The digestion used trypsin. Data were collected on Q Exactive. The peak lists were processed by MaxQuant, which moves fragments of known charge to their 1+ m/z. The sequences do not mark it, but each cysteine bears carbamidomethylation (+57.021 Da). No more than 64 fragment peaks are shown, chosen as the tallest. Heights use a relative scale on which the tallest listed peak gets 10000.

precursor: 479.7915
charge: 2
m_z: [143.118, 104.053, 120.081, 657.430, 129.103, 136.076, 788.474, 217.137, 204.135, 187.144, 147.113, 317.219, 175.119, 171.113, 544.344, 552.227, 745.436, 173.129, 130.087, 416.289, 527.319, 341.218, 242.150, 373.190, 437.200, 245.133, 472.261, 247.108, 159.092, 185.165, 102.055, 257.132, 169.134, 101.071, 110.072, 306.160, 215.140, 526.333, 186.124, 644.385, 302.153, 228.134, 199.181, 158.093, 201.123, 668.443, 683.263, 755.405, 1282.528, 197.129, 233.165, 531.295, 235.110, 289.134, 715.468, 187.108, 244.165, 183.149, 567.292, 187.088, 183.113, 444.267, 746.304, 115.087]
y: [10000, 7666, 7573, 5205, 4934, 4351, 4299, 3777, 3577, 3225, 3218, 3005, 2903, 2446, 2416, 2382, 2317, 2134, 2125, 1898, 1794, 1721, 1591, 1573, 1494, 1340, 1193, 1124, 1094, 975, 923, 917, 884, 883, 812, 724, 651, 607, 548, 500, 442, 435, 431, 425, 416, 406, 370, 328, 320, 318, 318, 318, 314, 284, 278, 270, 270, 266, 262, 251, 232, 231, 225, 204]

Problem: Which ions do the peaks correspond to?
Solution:
mz,ion
101.071,imm Q
104.053,imm M
129.103,y(1)-H2O
130.087,y(1)-NH3
143.118,a(2)
147.113,y(1)
171.113,b(2)
186.124,y(2)-H2O
187.108,y(2)-NH3
204.135,y(2)
217.137,internal LM-CO
228.134,internal QV
242.150,internal LQ
245.133,internal LM
302.153,b(3)
317.219,y(3)
341.218,internal LQV
373.190,internal MLQ
416.289,y(4)
472.261,internal MLQV
527.319,y(5)-NH3
544.344,y(5)
657.430,y(6)
788.474,y(7)

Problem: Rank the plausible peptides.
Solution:
- GLMLQVLGK	very high, 99%

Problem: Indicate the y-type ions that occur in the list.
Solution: y1, y2, y3, y4, y5, y6 and y7.